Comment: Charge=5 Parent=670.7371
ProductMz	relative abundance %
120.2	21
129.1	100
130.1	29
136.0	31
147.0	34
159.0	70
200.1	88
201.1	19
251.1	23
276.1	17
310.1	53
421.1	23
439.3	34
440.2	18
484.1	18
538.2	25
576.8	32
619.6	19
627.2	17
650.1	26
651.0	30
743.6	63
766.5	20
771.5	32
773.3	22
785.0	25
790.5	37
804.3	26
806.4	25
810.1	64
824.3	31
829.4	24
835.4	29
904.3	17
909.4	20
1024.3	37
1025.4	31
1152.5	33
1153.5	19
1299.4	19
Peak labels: imm. F at 120.2 | y1-H2O at 129.1 | imm. Y at 136.0 | y1 at 147.0 | imm. W at 159.0 | a2 at 200.1 | y2 at 310.1 | y3-H2O at 421.1 | y3 at 439.3 | y4 at 538.2 | y9 2+ at 576.8 | y11 2+ at 743.6 | y19 3+ at 771.5 | b8-H2O at 806.4 | y20 3+ at 810.1 | b8 at 824.3 | y13 2+ at 835.4 | y7 at 909.4 | y8 at 1024.3 | y9 at 1152.5 | y9 isotope at 1153.5
Peptide matches: {"NIIHGSDSVDSANKEIALWFKDEELVEYK": "high"}
Mods: none; Molecular formula: C150H229N37O50; Theoretical neutral mass: 3348.6514 Da; Intensity explained: 66%; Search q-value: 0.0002; Protein's organism: Xenopus laevis; Observed mass: 3348.649 Da

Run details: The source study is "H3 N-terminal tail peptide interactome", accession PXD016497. The sample originates from Xenopus laevis. The sample: material: egg extract; extract: biotinylated H3.3 N-terminal tail peptide pull-down, streptavidin beads. The proteins underwent trypsin digestion. Acquisition details: instrument Orbitrap Fusion, fragmentation HCD. Fragment m/z values are accurate only to about 0.5.